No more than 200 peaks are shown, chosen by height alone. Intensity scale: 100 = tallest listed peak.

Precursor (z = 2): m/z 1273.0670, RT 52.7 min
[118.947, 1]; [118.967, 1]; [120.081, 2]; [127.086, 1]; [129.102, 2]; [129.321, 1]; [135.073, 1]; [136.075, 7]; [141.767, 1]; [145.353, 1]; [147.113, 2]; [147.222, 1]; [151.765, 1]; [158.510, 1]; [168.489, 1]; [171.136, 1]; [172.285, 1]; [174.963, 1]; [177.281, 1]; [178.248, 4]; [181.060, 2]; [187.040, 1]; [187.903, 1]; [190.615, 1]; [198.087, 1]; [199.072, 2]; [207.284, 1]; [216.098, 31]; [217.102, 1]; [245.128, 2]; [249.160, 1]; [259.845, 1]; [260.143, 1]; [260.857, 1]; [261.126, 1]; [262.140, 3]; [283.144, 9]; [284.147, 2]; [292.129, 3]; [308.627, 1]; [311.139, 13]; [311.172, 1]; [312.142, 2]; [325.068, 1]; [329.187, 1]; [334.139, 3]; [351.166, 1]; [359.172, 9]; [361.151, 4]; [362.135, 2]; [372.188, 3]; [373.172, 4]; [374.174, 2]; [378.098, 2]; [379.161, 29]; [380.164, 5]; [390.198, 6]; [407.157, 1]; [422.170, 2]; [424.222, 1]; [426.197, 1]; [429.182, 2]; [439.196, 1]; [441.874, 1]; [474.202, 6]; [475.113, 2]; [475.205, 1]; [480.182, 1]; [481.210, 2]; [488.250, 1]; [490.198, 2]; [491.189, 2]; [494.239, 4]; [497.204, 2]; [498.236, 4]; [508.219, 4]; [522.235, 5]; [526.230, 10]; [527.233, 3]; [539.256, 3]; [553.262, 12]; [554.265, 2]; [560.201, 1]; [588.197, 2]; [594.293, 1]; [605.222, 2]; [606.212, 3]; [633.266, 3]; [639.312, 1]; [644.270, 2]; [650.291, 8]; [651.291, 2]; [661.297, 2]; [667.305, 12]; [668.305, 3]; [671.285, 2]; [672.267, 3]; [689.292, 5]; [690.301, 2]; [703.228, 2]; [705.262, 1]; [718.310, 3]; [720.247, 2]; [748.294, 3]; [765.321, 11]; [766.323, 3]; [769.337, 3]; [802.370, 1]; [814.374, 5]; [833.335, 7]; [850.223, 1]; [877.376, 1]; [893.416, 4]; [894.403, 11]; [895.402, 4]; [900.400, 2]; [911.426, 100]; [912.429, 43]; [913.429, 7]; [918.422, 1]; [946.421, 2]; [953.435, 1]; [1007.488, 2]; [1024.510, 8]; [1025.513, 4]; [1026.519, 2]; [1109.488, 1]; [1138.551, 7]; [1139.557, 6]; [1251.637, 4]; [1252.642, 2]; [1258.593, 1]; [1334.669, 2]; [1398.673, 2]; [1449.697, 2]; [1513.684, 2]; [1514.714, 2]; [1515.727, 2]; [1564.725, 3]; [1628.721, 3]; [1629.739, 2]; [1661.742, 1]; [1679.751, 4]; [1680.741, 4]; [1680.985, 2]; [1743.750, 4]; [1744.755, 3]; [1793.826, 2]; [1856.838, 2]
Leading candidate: SQYFYIDN[Deamidated]DM[Oxidation]INIPFNYQDK
Est. probability: 98%
Intensity explained: 81% | Backbone bonds with an ion: 17 of 19 | Observed mass: 2544.119 Da
Matched peaks: 120.08 imm F, 129.10 y1-H2O, 136.08 imm Y, 147.11 y1, 198.09 b2-H2O, 199.07 b2-NH3, 216.10 b2, 217.10 b2+i, 245.13 internal-PF, 261.13 internal-M[Oxidation]I, 262.14 y2, 283.14 internal-YF-CO, 284.15 internal-YF-CO+i, 292.13 internal-QY, 311.14 internal-YF, 312.14 internal-YF+i, 351.17 a3, 359.17 internal-PFN, 361.15 b3-H2O, 362.14 b3-NH3, 372.19 y3-H2O, 373.17 y3-NH3, 374.17 y3-NH3+i, 378.10 internal-N[Deamidated]DM[Oxidation], 379.16 b3, 380.16 b3+i, 390.20 y3, 407.16 internal-YQD, 424.22 internal-FYI, 439.20 internal-QYF, 474.20 internal-YFY, 475.21 internal-YFY+i, 488.25 internal-M[Oxidation]INI, 490.20 internal-DM[Oxidation]IN, 498.24 a4, 508.22 b4-H2O, 522.24 internal-PFNY, 526.23 b4, 527.23 b4+i, 553.26 y4, 554.27 y4+i, 650.29 internal-PFNYQ, 651.29 internal-PFNYQ+i, 661.30 a5, 667.31 y5, 668.31 y5+i, 671.29 b5-H2O, 672.27 b5-NH3, 689.29 b5, 690.30 b5+i, 765.32 internal-PFNYQD, 766.32 internal-PFNYQD+i, 802.37 b6, 814.37 y6, 893.42 y7-H2O, 894.40 y7-NH3, 895.40 y7-NH3+i, 911.43 y7, 912.43 y7+i, 913.43 y7+2i, 1007.49 y8-NH3, 1024.51 y8, 1025.51 y8+i, 1026.52 y8+2i, 1138.55 y9, 1139.56 y9+i, 1251.64 y10, 1252.64 y10+i, 1334.67 y11-CH4SO, 1398.67 y11, 1449.70 y12-CH4SO, 1564.73 y13-CH4SO, 1628.72 y13, 1629.74 y13+i, 1679.75 y14-CH4SO, 1680.74 y14-CH4SO+i, 1743.75 y14, 1744.76 y14+i, 1856.84 y15

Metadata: Sample: Prevotella intermedia ATCC 25611 = DSM 20706. Recorded for this sample: strain: ATCC 25611. Protein digestion was performed with trypsin. Recorded on Orbitrap Fusion Lumos.